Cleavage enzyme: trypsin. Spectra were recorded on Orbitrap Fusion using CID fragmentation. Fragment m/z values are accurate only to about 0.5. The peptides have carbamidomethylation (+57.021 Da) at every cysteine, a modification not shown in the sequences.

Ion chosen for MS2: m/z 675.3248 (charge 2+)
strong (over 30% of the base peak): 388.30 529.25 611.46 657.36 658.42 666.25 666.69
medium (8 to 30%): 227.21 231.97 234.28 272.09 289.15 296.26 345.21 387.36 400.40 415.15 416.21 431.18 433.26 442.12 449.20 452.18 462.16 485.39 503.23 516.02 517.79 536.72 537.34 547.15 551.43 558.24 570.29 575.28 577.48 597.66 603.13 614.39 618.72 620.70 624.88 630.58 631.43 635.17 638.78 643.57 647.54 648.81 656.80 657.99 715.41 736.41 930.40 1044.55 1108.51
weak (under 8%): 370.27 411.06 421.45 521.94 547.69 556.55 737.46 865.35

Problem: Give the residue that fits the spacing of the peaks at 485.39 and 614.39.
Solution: The step is 129.00; glutamate (E) has residue mass 129.04 and matches it.

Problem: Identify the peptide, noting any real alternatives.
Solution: LKQDETSGAMGGR, very high

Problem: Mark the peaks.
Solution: y3 = 289.15, b3 = 370.27, b8-H2O^2+ = 421.45, y9^2+ = 433.26, b4 = 485.39, b5 = 614.39, parent-H2O^2+ = 666.25, b6 = 715.41, y8 = 736.41, y8 iso1 = 737.46, y9 = 865.35, b9 = 930.40, b10-NH3 = 1044.55, y11 = 1108.51